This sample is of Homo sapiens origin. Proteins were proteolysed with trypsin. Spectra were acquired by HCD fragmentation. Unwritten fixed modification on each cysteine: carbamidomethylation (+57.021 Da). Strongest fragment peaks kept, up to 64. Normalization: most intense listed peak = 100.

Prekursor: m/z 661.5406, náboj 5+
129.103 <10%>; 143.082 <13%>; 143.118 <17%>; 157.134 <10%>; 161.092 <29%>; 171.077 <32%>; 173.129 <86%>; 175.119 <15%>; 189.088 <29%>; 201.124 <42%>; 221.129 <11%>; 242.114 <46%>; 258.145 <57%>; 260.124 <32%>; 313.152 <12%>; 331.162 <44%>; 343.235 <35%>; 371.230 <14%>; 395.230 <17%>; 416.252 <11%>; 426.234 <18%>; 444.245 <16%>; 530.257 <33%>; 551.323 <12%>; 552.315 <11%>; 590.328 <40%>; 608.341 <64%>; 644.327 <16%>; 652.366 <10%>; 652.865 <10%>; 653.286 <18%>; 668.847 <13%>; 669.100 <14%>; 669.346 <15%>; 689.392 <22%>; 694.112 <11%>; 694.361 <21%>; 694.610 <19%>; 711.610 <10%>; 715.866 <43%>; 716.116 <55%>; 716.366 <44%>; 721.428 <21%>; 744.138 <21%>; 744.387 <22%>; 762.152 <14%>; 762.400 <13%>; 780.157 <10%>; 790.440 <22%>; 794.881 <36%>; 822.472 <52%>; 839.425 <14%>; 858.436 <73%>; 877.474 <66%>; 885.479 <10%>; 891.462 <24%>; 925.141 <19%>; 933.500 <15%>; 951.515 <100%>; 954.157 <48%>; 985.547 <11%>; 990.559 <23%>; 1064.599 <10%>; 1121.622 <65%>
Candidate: TSAALSTVGSAISRKLGDMRNSATFKSFEDR
Posterior probability: 90%
Other candidates: none in contention
Elemental formula: C139H231N43O48S
Calculated monoisotopic mass: 3302.6677 Da
Error: -0.3 ppm
Matched intensity: 34%
From protein: Tumor protein D54 (TPD52L2, O43399)
Residues: 140-170
Measured neutral mass: 3302.667 Da
Order not fixed by the main ion series: T1-S2, S10-D18, M19-K26, S27-D30
Annotation:
| m/z | ion |
|---|---|
| 161.092 | a2 |
| 171.077 | b2-18 |
| 175.119 | y1 |
| 189.088 | b2 |
| 242.114 | b3-18 |
| 258.145 | internal TVG |
| 260.124 | b3 |
| 313.152 | b4-18 |
| 331.162 | b4 |
| 416.252 | a5 |
| 426.234 | b5-18 |
| 444.245 | b5 |
| 530.257 | y13^3 |
| 653.286 | y5 |
| 794.881 | y13^2 |
| 839.425 | y22^3 |
| 858.436 | y23^3 |
| 891.462 | y24^3 |
| 925.141 | y25^3 |
| 954.157 | y26^3 |